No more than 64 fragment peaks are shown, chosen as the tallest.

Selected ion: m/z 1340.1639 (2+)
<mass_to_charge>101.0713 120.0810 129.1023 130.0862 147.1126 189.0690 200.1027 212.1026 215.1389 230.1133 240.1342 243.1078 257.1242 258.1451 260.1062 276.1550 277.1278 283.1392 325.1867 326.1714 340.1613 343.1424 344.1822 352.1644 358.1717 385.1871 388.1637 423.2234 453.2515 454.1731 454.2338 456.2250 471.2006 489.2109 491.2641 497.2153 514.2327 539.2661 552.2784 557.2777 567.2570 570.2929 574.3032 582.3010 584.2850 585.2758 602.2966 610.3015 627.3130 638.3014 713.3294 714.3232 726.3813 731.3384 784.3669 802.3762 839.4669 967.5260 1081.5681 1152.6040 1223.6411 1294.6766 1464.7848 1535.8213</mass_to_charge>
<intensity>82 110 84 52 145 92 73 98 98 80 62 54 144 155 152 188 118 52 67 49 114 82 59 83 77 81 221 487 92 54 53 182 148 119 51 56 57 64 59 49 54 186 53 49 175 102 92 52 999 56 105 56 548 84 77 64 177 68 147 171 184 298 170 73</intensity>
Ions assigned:
  147.1126 y1 +K
  276.1550 y2 +E
  423.2234 y3 +F
  570.2929 y4 +F
  627.3130 y5 +G
  726.3813 y6 +V
  839.4669 y7 +I
  967.5260 y8 +Q
  1081.5681 y9 +N
  1152.6040 y10 +A
  1223.6411 y11 +A
  1294.6766 y12 +A
  1464.7848 y14 +GI
  1535.8213 y15 +A
  189.0690 b2 +MG
  260.1062 b3 +A
  388.1637 b4 +Q
  489.2109 b5 +T
  602.2966 b6 +I
  731.3384 b7 +E
  802.3762 b8 +A
  129.1023 y1-H2O
  130.0862 y1-NH3
  258.1451 y2-H2O
  552.2784 y4-H2O
  471.2006 b5-H2O
  584.2850 b6-H2O
  585.2758 b6-NH3
  713.3294 b7-H2O
  784.3669 b8-H2O
  574.3032 a6
  200.1027 int AQ
  212.1026 int QT-H2O
  215.1389 int TI
  230.1133 int QT
  243.1078 int NQ
  257.1242 int GAQ
  326.1714 int TIE-H2O
  344.1822 int TIE
  352.1644 int GFF
  358.1717 int GAQT
  101.0713 immonium Q
  120.0810 immonium F
Best match: MGAQTIEANNNAGIAAANQIVGFFEK
Estimated probability: 0.99
Not ruled out: none found
Modifications: none
Calculated monoisotopic mass: 2678.3122 Da
Mass error: +0.4 ppm
Bonds covered: 21 of 25
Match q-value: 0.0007
From protein: Phosphoglycerate dehydrogenase (PCOR1329_LOCUS46319, A0ABN9UAK7)
Protein positions: 283-308

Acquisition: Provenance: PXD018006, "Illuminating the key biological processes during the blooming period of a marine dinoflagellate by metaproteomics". The biological material was derived from Prorocentrum donghaiense. Recorded for this sample: material: cells (field phytoplankton); setting: coastal sea, dinoflagellate bloom area; extract: tryptic peptides, high-pH reversed-phase fraction. The sample was digested using trypsin. Acquisition: HCD on Q Exactive HF.